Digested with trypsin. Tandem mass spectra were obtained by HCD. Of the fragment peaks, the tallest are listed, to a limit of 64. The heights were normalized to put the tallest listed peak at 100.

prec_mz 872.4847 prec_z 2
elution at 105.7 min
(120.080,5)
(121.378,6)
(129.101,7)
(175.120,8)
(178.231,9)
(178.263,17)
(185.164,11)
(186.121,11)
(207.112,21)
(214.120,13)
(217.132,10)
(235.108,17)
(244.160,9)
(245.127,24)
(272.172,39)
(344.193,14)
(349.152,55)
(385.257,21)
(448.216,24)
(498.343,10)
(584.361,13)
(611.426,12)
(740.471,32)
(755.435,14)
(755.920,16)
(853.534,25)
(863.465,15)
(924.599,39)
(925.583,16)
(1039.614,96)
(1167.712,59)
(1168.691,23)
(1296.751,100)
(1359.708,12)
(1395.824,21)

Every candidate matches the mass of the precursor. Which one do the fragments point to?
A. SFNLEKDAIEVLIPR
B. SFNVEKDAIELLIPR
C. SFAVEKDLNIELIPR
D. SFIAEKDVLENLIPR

Candidate B, SFNVEKDAIELLIPR. Ion types: b and y; matched: 9 for A, 17 for B, 8 for C and 7 for D.

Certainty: 99%
What each peak is:
m/z 175.12: y1
m/z 272.17: y2
m/z 385.26: y3
m/z 498.34: y4
m/z 611.43: y5
m/z 740.47: y6
m/z 924.60: y8
m/z 1039.61: y9
m/z 1167.71: y10
m/z 584.36: y10++
m/z 1296.75: y11
m/z 1395.82: y12
m/z 755.44: y13++
m/z 235.11: b2
m/z 349.15: b3
m/z 448.22: b4
m/z 1359.71: b12
m/z 207.11: a2
m/z 214.12: NV internal
m/z 120.08: imm F